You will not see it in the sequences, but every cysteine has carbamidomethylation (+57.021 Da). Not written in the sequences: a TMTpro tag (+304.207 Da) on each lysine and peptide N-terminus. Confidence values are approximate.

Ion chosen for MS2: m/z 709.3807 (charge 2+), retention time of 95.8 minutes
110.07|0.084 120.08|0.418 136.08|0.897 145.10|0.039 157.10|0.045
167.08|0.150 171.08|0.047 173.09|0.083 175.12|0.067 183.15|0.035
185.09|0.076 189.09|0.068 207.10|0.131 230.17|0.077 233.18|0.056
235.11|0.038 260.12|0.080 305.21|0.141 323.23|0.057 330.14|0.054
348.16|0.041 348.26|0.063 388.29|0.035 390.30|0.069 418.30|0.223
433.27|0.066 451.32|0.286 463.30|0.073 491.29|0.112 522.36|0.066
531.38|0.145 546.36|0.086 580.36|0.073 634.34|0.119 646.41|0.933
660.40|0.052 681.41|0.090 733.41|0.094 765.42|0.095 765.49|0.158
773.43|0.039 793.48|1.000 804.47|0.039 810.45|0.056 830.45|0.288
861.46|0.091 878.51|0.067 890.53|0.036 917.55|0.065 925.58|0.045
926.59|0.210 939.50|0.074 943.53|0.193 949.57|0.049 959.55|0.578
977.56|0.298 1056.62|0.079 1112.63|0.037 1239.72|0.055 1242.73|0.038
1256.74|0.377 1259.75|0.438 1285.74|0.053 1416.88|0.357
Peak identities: 120.08 immonium F | 136.08 immonium Y | 145.10 int(AT-CO) | 157.10 int(PS-CO) | 167.08 int(PS-H2O) | 173.09 int(AT) | 185.09 int(PS) | 189.09 y2-H2O | 207.10 y2 | 235.11 int(YA) | 260.12 y3-H2O | 305.21 intact tag | 330.14 int(PSY-H2O) | 348.16 int(PSY) | 390.30 a1 | 418.30 b1 | 531.38 b2 | 646.41 b3 | 765.49 a4 | 793.48 b4 | 890.53 b5 | 949.57 a6 | 959.55 b6-H2O | 977.56 b6
Candidate peptides:
1) LIDFPSYATS (prob. 0.99)
Modified residues: only the fixed ones
Elemental formula: C60[13C]7H101N11[15N]2O20
Explained intensity: 57%
Cleavages seen: 7 of 9
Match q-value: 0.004
Termini: one end was not made by the enzyme
Order taken from the database: Y7-A8, T9-S10

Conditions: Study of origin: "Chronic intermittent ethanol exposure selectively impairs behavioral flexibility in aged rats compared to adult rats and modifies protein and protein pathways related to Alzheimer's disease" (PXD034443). This sample is of Rattus norvegicus origin. Enzyme used for proteolysis: trypsin. Instrument of acquisition: Q Exactive HF.